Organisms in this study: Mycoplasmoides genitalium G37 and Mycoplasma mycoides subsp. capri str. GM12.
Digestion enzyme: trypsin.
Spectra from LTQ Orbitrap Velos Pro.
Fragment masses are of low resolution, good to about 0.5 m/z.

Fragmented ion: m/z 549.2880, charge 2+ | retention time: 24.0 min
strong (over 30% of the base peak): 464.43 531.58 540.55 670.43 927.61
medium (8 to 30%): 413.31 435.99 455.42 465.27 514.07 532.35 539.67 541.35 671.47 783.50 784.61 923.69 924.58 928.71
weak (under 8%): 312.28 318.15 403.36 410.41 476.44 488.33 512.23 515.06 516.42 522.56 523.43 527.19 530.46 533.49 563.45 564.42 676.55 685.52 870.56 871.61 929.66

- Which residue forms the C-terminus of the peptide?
  Arginine, R.

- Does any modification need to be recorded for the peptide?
  No, there is none to report.

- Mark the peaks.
  y2 at 312.28, y3 at 413.31, y4 at 541.35, y5 at 670.43, y6 at 783.50, y7 at 870.56, y7^2 at 435.99, y8 at 927.61, y8^2 at 464.43, y9^2 at 514.07, b7 at 685.52, b9 at 923.69, y8-H2O^2 at 455.42, b5-H2O at 410.41, precursor-H2O^2 at 540.55, y5 13C at 671.47, y6 13C at 784.61, y8 13C at 928.71

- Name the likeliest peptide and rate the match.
  AVGSLEQTHR (confidence 0.99)